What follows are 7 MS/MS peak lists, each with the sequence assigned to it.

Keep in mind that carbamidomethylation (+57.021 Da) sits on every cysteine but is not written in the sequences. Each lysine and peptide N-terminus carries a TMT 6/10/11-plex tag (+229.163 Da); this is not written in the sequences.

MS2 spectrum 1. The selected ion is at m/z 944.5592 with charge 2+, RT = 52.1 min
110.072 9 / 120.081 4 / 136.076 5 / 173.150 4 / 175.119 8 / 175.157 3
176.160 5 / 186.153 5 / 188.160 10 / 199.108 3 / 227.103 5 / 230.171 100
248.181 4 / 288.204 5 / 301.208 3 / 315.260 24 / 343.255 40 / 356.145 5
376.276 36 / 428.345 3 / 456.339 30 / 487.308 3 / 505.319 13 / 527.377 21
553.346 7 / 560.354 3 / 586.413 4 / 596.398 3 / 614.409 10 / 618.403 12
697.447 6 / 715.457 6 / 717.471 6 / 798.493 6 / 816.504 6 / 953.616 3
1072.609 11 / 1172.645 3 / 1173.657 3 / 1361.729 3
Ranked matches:
  LLASTTPEEVLEK	99%
Peak labels: [(376.276, "y1"), (505.319, "y2"), (618.403, "y3"), (717.471, "y4"), (1072.609, "y7"), (1173.657, "y8"), (1361.729, "y10"), (343.255, "b1"), (456.339, "b2"), (527.377, "b3"), (614.409, "b4"), (715.457, "b5"), (816.504, "b6"), (487.308, "y2-H2O"), (596.398, "b4-H2O"), (697.447, "b5-H2O"), (798.493, "b6-H2O"), (315.260, "a1"), (428.345, "a2"), (586.413, "a4"), (199.108, "internal TP"), (227.103, "internal PE"), (356.145, "internal PEE"), (230.171, "whole tag")]

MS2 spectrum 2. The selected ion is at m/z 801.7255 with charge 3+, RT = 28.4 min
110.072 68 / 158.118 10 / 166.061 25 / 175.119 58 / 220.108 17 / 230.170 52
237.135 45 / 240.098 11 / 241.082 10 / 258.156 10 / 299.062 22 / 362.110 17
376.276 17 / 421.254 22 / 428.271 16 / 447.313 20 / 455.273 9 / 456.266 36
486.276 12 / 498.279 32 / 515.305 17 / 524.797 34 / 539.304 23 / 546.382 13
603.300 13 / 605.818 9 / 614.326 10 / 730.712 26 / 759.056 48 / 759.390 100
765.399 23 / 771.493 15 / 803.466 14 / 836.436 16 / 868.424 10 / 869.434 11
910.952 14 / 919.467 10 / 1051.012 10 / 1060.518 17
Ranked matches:
  PEM[Oxidation]PEAM[Oxidation]EQEEVNIPSRR	90%
Peak labels: [(175.119, "y1"), (515.305, "y4"), (258.156, "y4²⁺"), (421.254, "y7²⁺"), (614.326, "y10²⁺"), (456.266, "b2"), (603.300, "b3"), (498.279, "y4-NH3"), (605.818, "y10-NH3²⁺"), (539.304, "b3-CH4SO"), (765.399, "b5-CH4SO"), (836.436, "b6-CH4SO"), (428.271, "a2"), (230.170, "whole tag")]

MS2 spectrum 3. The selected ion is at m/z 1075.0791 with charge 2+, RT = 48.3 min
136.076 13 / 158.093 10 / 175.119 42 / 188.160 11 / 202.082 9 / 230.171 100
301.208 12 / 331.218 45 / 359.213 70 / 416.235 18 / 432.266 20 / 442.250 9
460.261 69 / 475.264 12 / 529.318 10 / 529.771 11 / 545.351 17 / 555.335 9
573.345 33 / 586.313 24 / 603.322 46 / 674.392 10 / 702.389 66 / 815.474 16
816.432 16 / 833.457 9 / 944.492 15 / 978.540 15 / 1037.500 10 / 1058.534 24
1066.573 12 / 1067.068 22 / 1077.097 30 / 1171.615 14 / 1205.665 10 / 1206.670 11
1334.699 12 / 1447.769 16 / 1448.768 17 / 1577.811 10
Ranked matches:
  ETLENQNLYLVGASNVR	99%
Peak labels: [(175.119, "y1"), (475.264, "y4"), (603.322, "y6"), (815.474, "y8"), (978.540, "y9"), (1205.665, "y11"), (359.213, "b1"), (460.261, "b2"), (573.345, "b3"), (702.389, "b4"), (816.432, "b5"), (944.492, "b6"), (1058.534, "b7"), (1171.615, "b8"), (1447.769, "b10"), (158.093, "y1-NH3"), (442.250, "b2-H2O"), (555.335, "b3-H2O"), (331.218, "a1"), (432.266, "a2"), (545.351, "a3"), (674.392, "a4"), (1066.573, "precursor-NH3²⁺"), (202.082, "internal SN"), (136.076, "immonium Y"), (230.171, "whole tag"), (1067.068, "precursor-NH3²⁺ 13C"), (1206.670, "y11 13C"), (1448.768, "b10 13C")]

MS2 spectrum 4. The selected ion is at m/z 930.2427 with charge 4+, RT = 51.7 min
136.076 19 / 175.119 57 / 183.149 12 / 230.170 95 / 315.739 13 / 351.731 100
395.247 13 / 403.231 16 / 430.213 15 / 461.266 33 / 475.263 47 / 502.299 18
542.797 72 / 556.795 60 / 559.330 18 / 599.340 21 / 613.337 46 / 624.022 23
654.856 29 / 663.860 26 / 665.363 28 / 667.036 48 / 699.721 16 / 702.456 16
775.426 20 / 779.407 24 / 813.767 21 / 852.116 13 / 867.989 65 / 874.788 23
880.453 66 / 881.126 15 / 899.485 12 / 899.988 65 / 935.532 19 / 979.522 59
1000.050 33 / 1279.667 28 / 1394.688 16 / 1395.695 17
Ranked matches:
  KDSCYLTWKEPLDDGGSVVTNYVVER	99%
Peak labels: [(175.119, "y1"), (403.231, "y3"), (502.299, "y4"), (665.363, "y5"), (779.407, "y6"), (880.453, "y7"), (979.522, "y8"), (1279.667, "y12"), (1394.688, "y13"), (702.456, "b2"), (351.731, "b2²⁺"), (395.247, "b3²⁺"), (475.263, "b4²⁺"), (556.795, "b5²⁺"), (613.337, "b6²⁺"), (663.860, "b7²⁺"), (935.532, "b9²⁺"), (624.022, "b9³⁺"), (1000.050, "b10²⁺"), (667.036, "b10³⁺"), (775.426, "b13³⁺"), (813.767, "b14³⁺"), (654.856, "b7-H2O²⁺"), (136.076, "immonium Y"), (230.170, "whole tag"), (1395.695, "y13 13C")]

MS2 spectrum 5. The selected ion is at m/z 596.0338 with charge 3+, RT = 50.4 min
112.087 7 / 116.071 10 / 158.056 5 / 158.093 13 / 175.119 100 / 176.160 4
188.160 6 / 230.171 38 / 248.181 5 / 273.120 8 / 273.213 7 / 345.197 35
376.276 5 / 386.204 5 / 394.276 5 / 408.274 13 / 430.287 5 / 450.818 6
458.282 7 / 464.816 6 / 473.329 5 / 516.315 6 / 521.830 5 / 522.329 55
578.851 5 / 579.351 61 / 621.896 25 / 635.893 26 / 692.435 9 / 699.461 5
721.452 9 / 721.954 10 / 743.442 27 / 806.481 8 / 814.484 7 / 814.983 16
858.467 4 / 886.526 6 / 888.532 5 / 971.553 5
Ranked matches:
  DLKLDNILLDR	99%
Peak labels: [(175.119, "y1"), (516.315, "y4"), (743.442, "y6"), (858.467, "y7"), (971.553, "y8"), (721.452, "y10²⁺"), (345.197, "b1"), (458.282, "b2"), (408.274, "b3²⁺"), (464.816, "b4²⁺"), (522.329, "b5²⁺"), (579.351, "b6²⁺"), (635.893, "b7²⁺"), (692.435, "b8²⁺"), (158.093, "y1-NH3"), (273.120, "y2-NH3"), (386.204, "y3-NH3"), (430.287, "a2"), (699.461, "internal LKLD"), (112.087, "immonium R-NH3"), (230.171, "whole tag"), (721.954, "y10²⁺ 13C")]

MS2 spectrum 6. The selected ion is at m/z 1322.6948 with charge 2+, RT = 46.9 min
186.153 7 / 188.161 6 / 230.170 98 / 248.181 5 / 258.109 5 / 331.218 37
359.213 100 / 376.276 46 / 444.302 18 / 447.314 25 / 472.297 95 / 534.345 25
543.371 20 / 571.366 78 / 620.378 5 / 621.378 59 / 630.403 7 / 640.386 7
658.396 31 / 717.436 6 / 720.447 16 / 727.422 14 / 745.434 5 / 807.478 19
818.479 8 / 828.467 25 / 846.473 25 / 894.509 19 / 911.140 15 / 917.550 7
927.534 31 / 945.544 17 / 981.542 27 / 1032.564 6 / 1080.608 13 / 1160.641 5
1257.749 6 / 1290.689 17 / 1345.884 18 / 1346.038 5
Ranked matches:
  ELVSSTVSGAQEM[Oxidation]VSSSVSSAK	99%
Peak labels: [(376.276, "y1"), (447.314, "y2"), (534.345, "y3"), (621.378, "y4"), (720.447, "y5"), (807.478, "y6"), (894.509, "y7"), (981.542, "y8"), (1080.608, "y9"), (359.213, "b1"), (472.297, "b2"), (571.366, "b3"), (658.396, "b4"), (745.434, "b5"), (846.473, "b6"), (945.544, "b7"), (1160.641, "b10"), (640.386, "b4-H2O"), (727.422, "b5-H2O"), (828.467, "b6-H2O"), (927.534, "b7-H2O"), (331.218, "a1"), (444.302, "a2"), (543.371, "a3"), (630.403, "a4"), (717.436, "a5"), (818.479, "a6"), (917.550, "a7"), (1290.689, "precursor-CH4SO²⁺"), (258.109, "internal QE"), (230.170, "whole tag")]

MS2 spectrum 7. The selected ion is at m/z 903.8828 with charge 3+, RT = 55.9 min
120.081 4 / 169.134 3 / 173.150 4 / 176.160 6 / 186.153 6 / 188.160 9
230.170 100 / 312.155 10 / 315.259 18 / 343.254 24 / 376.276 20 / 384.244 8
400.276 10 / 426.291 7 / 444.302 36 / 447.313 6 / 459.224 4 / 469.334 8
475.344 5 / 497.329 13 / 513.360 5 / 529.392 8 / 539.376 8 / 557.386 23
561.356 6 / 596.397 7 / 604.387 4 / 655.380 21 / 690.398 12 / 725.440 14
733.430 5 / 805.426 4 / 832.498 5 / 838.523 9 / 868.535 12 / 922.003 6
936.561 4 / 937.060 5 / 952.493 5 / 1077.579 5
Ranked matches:
  PGIVELPTLEELKVEEVK	99%
Peak labels: [(376.276, "y1"), (475.344, "y2"), (604.387, "y3"), (733.430, "y4"), (832.498, "y5"), (936.561, "y12²⁺"), (384.244, "b2"), (497.329, "b3"), (596.397, "b4"), (725.440, "b5"), (838.523, "b6"), (469.334, "a3"), (230.170, "whole tag"), (937.060, "y12²⁺ 13C")]

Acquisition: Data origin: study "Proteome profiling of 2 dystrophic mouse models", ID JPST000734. The sample was taken from Mus musculus. The sample was digested using trypsin. Run on Q Exactive, fragmented with HCD.